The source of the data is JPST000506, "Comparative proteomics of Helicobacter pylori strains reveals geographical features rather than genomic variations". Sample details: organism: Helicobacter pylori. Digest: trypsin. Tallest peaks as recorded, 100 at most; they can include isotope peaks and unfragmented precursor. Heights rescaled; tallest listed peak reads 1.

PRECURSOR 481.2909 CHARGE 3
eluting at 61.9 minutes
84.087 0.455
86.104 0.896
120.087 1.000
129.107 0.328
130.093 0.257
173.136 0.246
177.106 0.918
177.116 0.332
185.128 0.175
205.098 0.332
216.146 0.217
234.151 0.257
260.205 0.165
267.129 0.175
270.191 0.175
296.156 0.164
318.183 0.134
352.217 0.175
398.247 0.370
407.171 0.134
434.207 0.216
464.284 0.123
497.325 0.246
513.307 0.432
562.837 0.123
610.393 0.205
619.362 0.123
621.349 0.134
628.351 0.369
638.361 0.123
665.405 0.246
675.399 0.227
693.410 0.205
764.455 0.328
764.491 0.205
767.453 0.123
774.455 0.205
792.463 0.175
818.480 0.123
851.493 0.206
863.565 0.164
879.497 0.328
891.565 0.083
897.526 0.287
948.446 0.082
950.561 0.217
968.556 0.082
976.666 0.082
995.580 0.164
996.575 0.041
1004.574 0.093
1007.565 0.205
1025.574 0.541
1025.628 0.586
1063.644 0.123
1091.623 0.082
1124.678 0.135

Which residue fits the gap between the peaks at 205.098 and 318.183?
The interval measures 113.085 and matches leucine or isoleucine (L/I), residue mass 113.084.

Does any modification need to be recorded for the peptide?
No, nothing to report.

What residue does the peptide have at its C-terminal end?
K, that is, lysine.

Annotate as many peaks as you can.
177.106	a2
1025.628	y10
513.307	y10²⁺
398.247	internal-GAIR
628.351	y6
205.098	b2
897.526	y8
234.151	y2
950.561	y9-H2O
610.393	y12-H2O²⁺
1007.565	y10-H2O
296.156	internal-PPT
1124.678	y11
318.183	b3
562.837	y11²⁺
619.362	y12²⁺
767.453	y7-NH3
968.556	y9
1091.623	b11-H2O

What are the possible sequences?
GFLVGAIRPPTVSK
Confidence in the match: 0.99

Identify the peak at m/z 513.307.
m/z 513.307 is identified as y10²⁺, representing the last 10 residues (GAIRPPTVSK), charge 2+.